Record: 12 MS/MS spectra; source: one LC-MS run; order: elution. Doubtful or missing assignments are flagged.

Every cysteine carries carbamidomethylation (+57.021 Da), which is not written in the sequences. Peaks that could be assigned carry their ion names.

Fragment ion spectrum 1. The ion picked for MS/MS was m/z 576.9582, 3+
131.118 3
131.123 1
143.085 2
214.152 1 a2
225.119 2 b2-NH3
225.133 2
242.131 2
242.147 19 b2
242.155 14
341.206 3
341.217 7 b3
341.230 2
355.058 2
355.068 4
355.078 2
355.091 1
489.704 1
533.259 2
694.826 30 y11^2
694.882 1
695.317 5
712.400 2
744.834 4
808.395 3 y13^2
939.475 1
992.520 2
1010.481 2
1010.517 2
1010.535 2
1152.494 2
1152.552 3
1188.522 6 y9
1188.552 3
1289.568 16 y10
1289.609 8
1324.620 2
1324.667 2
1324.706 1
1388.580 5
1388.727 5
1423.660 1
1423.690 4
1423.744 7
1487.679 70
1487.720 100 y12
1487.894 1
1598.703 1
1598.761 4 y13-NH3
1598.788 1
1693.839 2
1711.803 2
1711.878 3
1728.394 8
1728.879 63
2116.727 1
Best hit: LQVVTPPRM(ox)EEEER - medium, 70%

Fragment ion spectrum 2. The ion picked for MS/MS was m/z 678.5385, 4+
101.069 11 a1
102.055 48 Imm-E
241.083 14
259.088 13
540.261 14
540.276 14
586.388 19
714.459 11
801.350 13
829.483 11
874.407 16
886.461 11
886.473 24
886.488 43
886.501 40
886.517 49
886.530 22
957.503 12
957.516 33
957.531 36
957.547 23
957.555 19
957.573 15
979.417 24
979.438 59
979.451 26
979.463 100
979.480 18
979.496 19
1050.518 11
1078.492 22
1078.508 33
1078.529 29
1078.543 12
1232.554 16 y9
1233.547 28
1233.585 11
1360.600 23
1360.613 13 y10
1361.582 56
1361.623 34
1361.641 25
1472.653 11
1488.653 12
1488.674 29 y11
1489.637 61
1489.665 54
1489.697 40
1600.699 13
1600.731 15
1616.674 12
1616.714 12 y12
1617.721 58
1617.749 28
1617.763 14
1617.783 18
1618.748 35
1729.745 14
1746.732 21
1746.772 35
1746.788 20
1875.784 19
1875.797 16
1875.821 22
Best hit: QSSFEEEEEQQQEQEQEEERR - low, 60%
Apparently also in the isolation window: AGVVSHNQADVAGDQGVAVIK, 3+, precursor 679.03. Ions: 586.39 y6, 829.48 y8, 886.50 y9, 957.53 y10, 979.46 b10, 1078.53 b11

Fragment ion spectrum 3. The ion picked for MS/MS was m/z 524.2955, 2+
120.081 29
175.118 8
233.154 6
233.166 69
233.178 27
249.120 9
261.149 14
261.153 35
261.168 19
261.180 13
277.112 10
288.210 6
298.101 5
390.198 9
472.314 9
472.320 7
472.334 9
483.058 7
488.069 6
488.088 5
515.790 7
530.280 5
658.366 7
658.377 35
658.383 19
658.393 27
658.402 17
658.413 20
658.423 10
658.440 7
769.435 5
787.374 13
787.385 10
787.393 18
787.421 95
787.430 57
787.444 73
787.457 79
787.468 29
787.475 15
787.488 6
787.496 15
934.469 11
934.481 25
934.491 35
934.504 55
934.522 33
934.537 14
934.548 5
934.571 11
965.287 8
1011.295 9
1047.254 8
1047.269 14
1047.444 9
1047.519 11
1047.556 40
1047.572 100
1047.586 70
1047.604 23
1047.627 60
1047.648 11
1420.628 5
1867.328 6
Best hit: none found

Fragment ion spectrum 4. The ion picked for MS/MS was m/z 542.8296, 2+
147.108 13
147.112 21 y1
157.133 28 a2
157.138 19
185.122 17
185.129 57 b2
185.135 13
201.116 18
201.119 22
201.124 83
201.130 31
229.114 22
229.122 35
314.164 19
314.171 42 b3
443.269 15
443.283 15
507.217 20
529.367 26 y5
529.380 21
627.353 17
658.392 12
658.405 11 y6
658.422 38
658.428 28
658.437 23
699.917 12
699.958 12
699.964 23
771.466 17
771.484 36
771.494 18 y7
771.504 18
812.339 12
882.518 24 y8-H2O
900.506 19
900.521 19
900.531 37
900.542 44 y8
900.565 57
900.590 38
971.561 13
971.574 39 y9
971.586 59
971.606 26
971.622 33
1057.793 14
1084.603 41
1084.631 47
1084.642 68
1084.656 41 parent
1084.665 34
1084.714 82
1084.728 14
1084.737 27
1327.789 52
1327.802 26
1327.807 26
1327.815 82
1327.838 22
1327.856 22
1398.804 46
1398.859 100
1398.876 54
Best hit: LAEIEGVILK - fairly high, 85%
Theoretical neutral mass: 1083.6540 Da; Precursor error: -8.6 ppm

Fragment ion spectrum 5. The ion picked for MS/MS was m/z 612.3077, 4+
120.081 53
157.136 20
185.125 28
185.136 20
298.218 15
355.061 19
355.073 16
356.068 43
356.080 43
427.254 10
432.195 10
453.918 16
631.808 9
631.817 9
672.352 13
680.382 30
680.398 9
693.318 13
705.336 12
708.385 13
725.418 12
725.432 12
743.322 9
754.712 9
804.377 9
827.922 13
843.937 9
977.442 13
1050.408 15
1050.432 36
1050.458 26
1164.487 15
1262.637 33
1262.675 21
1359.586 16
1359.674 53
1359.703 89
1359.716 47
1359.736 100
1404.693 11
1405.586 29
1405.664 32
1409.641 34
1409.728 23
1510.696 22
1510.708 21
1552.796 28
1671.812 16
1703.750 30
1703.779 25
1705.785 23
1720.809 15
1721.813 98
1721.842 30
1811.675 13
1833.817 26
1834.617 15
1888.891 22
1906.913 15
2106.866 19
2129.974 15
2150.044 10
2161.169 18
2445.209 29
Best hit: no reliable match

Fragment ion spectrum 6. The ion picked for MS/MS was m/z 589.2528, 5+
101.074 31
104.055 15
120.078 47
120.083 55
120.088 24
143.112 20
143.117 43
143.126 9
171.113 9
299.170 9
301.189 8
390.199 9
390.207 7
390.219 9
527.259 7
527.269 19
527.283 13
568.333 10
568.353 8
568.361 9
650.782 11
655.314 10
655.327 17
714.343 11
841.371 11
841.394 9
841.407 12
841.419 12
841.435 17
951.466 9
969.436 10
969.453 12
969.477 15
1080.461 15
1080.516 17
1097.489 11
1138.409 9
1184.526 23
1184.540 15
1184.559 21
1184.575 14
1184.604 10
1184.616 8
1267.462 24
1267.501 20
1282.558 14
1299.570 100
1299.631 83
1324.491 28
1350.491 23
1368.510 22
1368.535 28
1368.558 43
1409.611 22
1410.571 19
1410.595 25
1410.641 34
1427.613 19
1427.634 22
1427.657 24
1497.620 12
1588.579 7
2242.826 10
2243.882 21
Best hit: no reliable match

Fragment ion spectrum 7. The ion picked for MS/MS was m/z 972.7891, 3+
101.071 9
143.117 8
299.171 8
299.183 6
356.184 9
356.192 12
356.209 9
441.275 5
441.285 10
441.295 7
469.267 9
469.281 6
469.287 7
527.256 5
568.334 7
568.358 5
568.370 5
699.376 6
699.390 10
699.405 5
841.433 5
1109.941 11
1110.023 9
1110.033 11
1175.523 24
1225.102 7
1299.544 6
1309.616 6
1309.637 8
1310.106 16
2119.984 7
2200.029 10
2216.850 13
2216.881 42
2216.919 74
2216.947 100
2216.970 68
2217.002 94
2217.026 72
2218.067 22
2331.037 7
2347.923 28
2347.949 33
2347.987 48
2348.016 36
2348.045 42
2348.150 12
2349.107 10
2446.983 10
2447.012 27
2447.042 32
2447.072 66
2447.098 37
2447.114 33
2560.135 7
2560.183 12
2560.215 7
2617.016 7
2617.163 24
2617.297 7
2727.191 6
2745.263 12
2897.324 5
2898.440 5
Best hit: none found

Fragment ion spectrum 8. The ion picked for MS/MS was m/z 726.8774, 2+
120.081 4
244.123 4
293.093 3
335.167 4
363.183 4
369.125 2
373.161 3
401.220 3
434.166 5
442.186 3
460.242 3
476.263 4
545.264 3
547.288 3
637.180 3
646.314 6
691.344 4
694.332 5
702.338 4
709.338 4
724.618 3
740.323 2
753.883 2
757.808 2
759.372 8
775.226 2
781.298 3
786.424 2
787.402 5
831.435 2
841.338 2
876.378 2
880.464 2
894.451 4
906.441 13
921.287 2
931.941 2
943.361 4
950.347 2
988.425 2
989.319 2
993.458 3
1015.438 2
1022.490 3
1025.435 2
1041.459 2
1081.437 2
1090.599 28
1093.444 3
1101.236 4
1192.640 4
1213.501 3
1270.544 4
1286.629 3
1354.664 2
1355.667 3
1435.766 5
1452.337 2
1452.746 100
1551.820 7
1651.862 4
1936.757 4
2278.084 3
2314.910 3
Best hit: none found

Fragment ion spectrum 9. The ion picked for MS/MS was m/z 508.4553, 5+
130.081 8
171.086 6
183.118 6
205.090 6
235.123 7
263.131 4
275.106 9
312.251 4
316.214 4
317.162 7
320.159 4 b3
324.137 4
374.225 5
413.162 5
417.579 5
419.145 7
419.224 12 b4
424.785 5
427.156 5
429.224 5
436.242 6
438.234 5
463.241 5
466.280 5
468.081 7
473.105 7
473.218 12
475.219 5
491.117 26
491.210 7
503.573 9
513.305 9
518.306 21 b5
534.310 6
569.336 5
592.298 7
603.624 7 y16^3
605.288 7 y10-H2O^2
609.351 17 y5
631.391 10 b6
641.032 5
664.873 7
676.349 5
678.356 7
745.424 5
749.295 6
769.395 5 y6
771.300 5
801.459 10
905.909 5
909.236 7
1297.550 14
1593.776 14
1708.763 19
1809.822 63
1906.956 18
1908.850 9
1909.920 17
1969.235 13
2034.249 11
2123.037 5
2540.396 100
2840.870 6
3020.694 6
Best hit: ATFVVLVTDGNGHVEMVCPHLSR - low, 60%

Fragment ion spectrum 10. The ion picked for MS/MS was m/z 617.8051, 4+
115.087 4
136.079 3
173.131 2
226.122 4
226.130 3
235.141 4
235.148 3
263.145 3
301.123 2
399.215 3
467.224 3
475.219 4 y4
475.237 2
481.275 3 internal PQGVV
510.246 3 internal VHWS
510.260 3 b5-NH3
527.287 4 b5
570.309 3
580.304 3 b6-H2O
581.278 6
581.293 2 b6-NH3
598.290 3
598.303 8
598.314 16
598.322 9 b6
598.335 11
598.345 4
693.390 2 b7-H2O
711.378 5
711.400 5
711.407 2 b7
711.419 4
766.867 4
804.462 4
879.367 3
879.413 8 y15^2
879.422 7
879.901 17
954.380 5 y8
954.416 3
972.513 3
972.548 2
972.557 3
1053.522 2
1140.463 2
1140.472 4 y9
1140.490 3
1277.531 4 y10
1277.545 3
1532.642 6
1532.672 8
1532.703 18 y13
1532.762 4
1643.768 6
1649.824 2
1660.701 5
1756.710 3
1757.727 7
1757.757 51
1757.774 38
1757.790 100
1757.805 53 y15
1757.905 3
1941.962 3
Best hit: QGDIIALPQGVVHWSYNDGNER - fairly high, 90%
Theoretical neutral mass: 2467.1880 Da; Precursor error: +1.3 ppm

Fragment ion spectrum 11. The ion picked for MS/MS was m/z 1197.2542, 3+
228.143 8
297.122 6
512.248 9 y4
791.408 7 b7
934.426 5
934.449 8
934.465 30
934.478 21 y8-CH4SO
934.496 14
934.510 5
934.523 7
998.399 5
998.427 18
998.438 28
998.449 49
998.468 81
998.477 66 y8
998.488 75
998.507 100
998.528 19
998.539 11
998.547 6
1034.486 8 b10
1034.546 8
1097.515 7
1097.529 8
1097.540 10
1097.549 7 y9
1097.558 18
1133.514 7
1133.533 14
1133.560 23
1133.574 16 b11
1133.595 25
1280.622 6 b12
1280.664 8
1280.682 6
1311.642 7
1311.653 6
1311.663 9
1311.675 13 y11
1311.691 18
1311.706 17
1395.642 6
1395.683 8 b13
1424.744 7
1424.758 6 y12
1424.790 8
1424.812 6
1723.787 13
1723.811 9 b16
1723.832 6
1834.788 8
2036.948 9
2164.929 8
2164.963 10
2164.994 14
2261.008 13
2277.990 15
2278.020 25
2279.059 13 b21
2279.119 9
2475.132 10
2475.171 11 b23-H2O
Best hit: VQVVNHNGDAVFDDNVEQGQLLTVPQNFAFM(ox)K - fairly high, 90%
Theoretical neutral mass: 3588.7307 Da; Precursor error: +2.8 ppm

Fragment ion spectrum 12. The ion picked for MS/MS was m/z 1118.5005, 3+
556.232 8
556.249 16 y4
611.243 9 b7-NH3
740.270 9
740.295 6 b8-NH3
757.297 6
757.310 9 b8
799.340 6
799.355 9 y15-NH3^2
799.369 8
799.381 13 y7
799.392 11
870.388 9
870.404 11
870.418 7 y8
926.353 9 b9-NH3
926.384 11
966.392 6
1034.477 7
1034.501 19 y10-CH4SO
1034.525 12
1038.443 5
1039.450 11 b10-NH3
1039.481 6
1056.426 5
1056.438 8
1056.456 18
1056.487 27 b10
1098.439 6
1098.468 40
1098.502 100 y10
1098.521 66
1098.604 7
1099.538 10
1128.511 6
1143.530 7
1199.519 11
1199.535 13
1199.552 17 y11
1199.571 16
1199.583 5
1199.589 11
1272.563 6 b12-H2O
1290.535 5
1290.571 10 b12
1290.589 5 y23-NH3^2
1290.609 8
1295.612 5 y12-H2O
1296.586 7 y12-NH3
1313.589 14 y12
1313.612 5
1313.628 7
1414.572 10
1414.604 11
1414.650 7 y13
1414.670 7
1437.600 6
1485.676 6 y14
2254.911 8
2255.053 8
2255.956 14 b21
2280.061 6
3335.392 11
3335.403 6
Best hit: QAGNEGAEWISFFTNSEATNTPMAGSVSFM(ox)R - fairly high, 90%
Theoretical neutral mass: 3352.4765 Da; Precursor error: +0.9 ppm

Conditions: Taxonomy: Gossypium hirsutum. The study developed an alkaline extraction with an acidified ethanol gossypol-removal step to make a cottonseed meal protein isolate fit for human food. Label-free shotgun proteomics compared the isolate before and after gossypol removal, with three biological replicates each. Digestibility fractions from an in vitro pepsin and trypsin/chymotrypsin assay were also profiled. Alkaline protein extraction and acid precipitation, then 0.34 M phosphoric acid in 95% ethanol gossypol removal. Filter-based trypsin digestion. Nano-LC C18, 75 min gradient, TripleTOF 6600 data-dependent acquisition, top 30 precursors. Protein cleavage by trypsin. Spectra were acquired on TripleTOF 6600.